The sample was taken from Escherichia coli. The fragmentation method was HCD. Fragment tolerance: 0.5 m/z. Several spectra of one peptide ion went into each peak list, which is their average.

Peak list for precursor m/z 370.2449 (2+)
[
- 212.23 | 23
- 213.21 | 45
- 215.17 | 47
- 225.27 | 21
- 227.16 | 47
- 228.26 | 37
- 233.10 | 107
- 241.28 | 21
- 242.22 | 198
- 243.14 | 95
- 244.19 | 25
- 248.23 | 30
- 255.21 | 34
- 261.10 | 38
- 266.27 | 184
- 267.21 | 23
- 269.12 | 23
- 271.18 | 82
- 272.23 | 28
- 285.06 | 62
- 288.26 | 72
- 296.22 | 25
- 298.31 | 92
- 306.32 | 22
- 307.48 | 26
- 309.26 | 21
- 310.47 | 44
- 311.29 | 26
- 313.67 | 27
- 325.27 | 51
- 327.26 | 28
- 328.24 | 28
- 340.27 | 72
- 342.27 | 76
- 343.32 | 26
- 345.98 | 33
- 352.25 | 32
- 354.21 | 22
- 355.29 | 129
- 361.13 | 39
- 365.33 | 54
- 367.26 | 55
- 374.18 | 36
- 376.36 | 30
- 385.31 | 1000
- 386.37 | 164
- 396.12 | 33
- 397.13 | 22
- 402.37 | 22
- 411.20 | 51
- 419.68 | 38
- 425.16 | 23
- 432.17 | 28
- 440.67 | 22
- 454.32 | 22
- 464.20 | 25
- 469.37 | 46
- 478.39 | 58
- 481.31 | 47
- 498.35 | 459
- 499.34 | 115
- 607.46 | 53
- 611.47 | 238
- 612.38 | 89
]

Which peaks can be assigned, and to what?
288.26: y2+ +LR | 385.31: y3+ +P | 498.35: y4+ +L | 611.47: y5+ +L | 242.22: b3+ +GAL | 355.29: b4+ +L | 271.18: y2-NH3+ | 386.37: y3+ isotope | 499.34: y4+ isotope | 612.38: y5+ isotope

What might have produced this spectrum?
GALLPLR
Posterior probability: 0.95